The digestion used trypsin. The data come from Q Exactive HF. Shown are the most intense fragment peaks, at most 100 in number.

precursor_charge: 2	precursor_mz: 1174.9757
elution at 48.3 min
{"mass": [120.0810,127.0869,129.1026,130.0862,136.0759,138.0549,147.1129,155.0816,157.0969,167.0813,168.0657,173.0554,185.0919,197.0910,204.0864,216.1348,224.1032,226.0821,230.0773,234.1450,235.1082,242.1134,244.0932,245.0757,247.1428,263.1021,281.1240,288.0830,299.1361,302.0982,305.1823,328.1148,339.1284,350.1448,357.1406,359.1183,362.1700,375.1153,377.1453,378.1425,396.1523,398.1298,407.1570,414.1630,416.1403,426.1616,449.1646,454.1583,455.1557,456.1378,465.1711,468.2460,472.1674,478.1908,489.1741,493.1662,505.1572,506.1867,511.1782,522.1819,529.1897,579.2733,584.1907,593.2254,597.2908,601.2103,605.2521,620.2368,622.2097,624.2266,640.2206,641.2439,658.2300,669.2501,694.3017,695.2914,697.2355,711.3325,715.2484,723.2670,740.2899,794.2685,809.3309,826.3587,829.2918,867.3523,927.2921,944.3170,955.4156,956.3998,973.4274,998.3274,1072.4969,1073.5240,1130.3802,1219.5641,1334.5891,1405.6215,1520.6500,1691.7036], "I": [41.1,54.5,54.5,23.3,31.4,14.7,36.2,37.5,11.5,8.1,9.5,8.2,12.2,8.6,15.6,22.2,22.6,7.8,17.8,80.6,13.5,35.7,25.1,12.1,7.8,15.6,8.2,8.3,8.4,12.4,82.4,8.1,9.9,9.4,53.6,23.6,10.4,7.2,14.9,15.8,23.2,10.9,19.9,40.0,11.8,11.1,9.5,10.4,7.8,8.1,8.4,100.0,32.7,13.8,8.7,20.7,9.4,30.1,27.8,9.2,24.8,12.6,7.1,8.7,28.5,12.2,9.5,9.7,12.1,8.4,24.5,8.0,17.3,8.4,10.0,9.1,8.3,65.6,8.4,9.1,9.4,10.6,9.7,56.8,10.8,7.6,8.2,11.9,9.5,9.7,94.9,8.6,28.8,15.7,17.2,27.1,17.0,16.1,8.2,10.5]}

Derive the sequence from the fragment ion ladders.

The precursor m/z of 1174.9757 at charge 2+ translates to a neutral mass of 2347.937 Da.

y series | from C-terminus | start H2O + H+ (19.018):
y1 147.1129: +128.0951 = K
y2 234.1450: +87.0321 = S
y3 305.1823: +71.0373 = A
y4 468.2460: +163.0637 = Y
y5 597.2908: +129.0448 = E
y6 711.3325: +114.0417 = N
y7 826.3587: +115.0262 = D
y8 973.4274: +147.0687 = F
y9 1072.4969: +99.0695 = V
y10 1219.5641: +147.0672 = F
y11 1334.5891: +115.0250 = D
y12 1405.6215: +71.0324 = A
y13 1520.6500: +115.0285 = D
y15 1691.7036: +171.0536 = perhaps G + N (order unknown)
Subtracting the last y ion from MH+: 657.24 = an unassigned stretch

The b ladder begins at 1.007 (a proton) and is read from the N-terminus:
b2 155.0816: +154.0743 = perhaps G + P (order unknown)
b3 242.1134: +87.0318 = S
b4 299.1361: +57.0227 = G
b5 414.1630: +115.0269 = D
b6 529.1897: +115.0267 = D
b7 658.2300: +129.0403 = E
b8 715.2484: +57.0184 = G
b9 829.2918: +114.0434 = N
b10 944.3170: +115.0252 = D
b(n) 1130.3802: +186.0632 = perhaps W, or A + D, or E + G (order unknown)

So far the sequence reads [gap 154.0743]SGDDEGNDADFVFDNEYASK, with masses in place of the unread parts.

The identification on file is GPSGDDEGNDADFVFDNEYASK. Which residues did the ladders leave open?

154.0743 = GP (calculated 154.074)
The whole peptide comes to 2347.935 Da, against 2347.937 measured.

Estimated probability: 99%
Peak identities: 120.0810 = F immonium, 127.0869 = a2, 129.1026 = y1-H2O, 130.0862 = y1-NH3, 136.0759 = Y immonium, 147.1129 = y1, 155.0816 = b2, 157.0969 = internal PS-CO, 167.0813 = internal PS-H2O, 173.0554 = internal GD, 185.0919 = internal PS, 216.1348 = y2-H2O, 224.1032 = b3-H2O, 226.0821 = internal NE-H2O, 230.0773 = internal ND, 234.1450 = y2, 235.1082 = internal YA, 242.1134 = b3, 244.0932 = internal NE, 245.0757 = internal DE, 247.1428 = internal FV, 263.1021 = internal DF, 281.1240 = b4-H2O, 288.0830 = internal GDD, 299.1361 = b4, 302.0982 = internal DEG, 305.1823 = y3, 357.1406 = internal PSGD, 359.1183 = internal DNE, 362.1700 = internal DFV, 375.1153 = internal SGDD, 377.1453 = internal FDN, 396.1523 = b5-H2O, 407.1570 = internal NEY, 414.1630 = b5, 416.1403 = internal DEGN, 449.1646 = internal DADF, 468.2460 = y4, 472.1674 = internal PSGDD, 478.1908 = internal NEYA, 506.1867 = internal FDNE, 511.1782 = b6-H2O, 522.1819 = internal DNEY, 529.1897 = b6, 579.2733 = y5-H2O, 597.2908 = y5, 601.2103 = internal PSGDDE, 640.2206 = b7-H2O, 658.2300 = b7, 694.3017 = y6-NH3, 697.2355 = b8-H2O, 711.3325 = y6, 715.2484 = b8, 809.3309 = y7-NH3, 826.3587 = y7, 829.2918 = b9, 927.2921 = b10-NH3, 944.3170 = b10, 955.4156 = y8-H2O, 956.3998 = y8-NH3, 973.4274 = y8, 998.3274 = b11-NH3, 1072.4969 = y9, 1130.3802 = b12, 1219.5641 = y10, 1334.5891 = y11, 1405.6215 = y12, 1520.6500 = y13, 1691.7036 = y15